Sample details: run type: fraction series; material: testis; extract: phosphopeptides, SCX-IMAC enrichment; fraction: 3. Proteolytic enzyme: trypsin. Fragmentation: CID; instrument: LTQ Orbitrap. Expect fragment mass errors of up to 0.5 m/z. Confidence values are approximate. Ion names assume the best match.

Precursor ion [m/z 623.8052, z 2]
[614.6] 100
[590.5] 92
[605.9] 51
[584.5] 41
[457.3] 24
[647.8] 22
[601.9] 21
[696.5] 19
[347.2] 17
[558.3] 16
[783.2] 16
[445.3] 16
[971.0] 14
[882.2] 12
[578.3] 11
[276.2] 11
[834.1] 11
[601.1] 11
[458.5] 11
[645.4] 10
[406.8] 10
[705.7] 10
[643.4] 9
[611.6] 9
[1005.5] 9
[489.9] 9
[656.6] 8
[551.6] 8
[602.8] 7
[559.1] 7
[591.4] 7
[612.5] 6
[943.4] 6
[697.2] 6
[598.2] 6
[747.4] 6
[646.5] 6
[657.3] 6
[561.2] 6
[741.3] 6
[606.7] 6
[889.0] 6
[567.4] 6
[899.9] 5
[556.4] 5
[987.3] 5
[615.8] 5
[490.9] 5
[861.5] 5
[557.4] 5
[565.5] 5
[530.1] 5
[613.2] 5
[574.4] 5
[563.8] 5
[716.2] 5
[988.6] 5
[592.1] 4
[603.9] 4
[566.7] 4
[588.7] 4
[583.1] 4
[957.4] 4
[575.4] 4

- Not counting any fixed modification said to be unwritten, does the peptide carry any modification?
  Yes, acetylation on the N-terminus.

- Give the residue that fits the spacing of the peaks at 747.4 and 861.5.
  The peaks are 114.1 apart, matching asparagine (N) with residue mass 114.0.

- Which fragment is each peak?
  y2 at 276.2 | y3 at 347.2 | y5 at 561.2 | y7 at 747.4 | y8 at 861.5 | y10 at 1005.5 | precursor-H2O++ at 614.6

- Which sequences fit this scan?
  (+42.01)-AGAGSNGETLATR
Assignment confidence: secure
Not ruled out: none